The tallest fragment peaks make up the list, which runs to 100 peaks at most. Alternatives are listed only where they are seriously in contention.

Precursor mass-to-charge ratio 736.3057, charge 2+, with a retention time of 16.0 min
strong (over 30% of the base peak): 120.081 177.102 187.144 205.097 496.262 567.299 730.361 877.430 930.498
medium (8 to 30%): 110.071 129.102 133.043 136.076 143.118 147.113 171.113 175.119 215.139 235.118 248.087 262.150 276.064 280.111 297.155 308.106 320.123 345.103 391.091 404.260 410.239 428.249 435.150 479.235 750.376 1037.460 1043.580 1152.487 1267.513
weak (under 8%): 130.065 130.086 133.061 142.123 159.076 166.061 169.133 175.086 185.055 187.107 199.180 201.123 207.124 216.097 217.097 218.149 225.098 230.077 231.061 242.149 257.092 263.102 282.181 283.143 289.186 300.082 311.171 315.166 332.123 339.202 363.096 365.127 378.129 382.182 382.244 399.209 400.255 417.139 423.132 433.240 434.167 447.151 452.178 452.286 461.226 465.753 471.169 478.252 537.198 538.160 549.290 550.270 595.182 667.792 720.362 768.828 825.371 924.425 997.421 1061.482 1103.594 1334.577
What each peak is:
- 175.119: y1
- 262.150: y2
- 399.209: y3
- 496.262: y4
- 567.299: y5
- 730.361: y6
- 877.430: y7
- 1037.460: y8
- 1152.487: y9
- 1267.513: y10
- 205.097: b2
- 320.123: b3
- 435.150: b4
- 595.182: b5
- 382.182: y3-NH3
- 478.252: y4-H2O
- 479.235: y4-NH3
- 549.290: y5-H2O
- 550.270: y5-NH3
- 417.139: b4-H2O
- 177.102: a2
- 207.124: int(PH-CO)
- 225.098: int(HS)
- 231.061: int(DD)
- 235.118: int(PH)
- 263.102: int(FD)
- 276.064: int(DC[Carbamidomethyl])
- 280.111: int(C[Carbamidomethyl]F-CO)
- 308.106: int(C[Carbamidomethyl]F)
- 378.129: int(FDD)
- 391.091: int(DDC[Carbamidomethyl])
- 423.132: int(DC[Carbamidomethyl]F)
- 471.169: int(C[Carbamidomethyl]FY)
- 538.160: int(FDDC[Carbamidomethyl])
- 110.071: Imm-H
- 120.081: Imm-F
- 133.043: Imm-C(cam)
- 136.076: Imm-Y
Likeliest peptide: GFDDC[Carbamidomethyl]FYAPHSR 99%
Modifications: carbamidomethylation on C5; Molecular formula: C65H86N18O20S; Precursor mass error: -1.2 ppm; Share of listed intensity explained: 59%; Backbone bonds with an ion: 10 of 11; Order not fixed by the main ion series: G1-F2

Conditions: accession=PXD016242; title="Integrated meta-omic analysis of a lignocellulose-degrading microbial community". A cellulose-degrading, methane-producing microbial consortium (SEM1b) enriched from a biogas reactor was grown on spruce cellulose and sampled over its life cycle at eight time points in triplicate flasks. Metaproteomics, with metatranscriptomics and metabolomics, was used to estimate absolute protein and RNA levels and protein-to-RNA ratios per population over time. Protein digestion was performed with trypsin. The mass spectrometer used was Q Exactive, with HCD as the fragmentation method.